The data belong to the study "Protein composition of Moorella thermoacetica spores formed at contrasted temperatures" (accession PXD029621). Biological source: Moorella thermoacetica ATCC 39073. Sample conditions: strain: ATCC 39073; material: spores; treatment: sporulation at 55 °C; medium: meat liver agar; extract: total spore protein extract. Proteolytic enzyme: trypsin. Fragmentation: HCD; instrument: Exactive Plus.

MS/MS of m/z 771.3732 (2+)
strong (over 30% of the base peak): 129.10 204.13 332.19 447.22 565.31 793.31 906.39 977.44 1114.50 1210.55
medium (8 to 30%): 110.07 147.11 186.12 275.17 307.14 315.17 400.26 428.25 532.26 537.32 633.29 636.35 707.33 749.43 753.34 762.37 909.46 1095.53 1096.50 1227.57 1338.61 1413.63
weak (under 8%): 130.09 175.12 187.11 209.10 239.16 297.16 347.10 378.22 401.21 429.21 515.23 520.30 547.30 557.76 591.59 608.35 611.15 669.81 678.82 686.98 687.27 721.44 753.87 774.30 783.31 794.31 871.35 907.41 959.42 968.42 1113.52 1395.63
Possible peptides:
* KGEIHALC[+57.0215]GEN[+0.9840]GAGK (99%)
Elemental formula: C63H104N20O23S
Calculated monoisotopic mass: 1540.7304 Da
Precursor mass error: +0.9 ppm
Intensity explained: 87%
Bond coverage: 13 of 14
Measured neutral mass: 1540.732 Da
Order taken from the database: G9-E10
Matched peaks:
110.07 → imm(H)
129.10 → y1-H2O
130.09 → y1-NH3
147.11 → y1
186.12 → b2
187.11 → y2-NH3
204.13 → y2
209.10 → internal-HA
275.17 → y3
297.16 → b3-H2O
315.17 → b3
332.19 → y4
347.10 → internal-C[+57.0215]GE
400.26 → a4
428.25 → b4
447.22 → y5
537.32 → a5
547.30 → b5-H2O
557.76 → y11++
565.31 → b5
608.35 → a6
633.29 → y7
636.35 → b6
669.81 → b13++
678.82 → y13++
707.33 → y14++
721.44 → a7
749.43 → b7
762.37 → p-H2O++
793.31 → y8
906.39 → y9
909.46 → b8
959.42 → y10-H2O
977.44 → y10
1095.53 → b10
1114.50 → y11
1210.55 → b11
1227.57 → y12
1338.61 → b13
1395.63 → b14
1413.63 → y14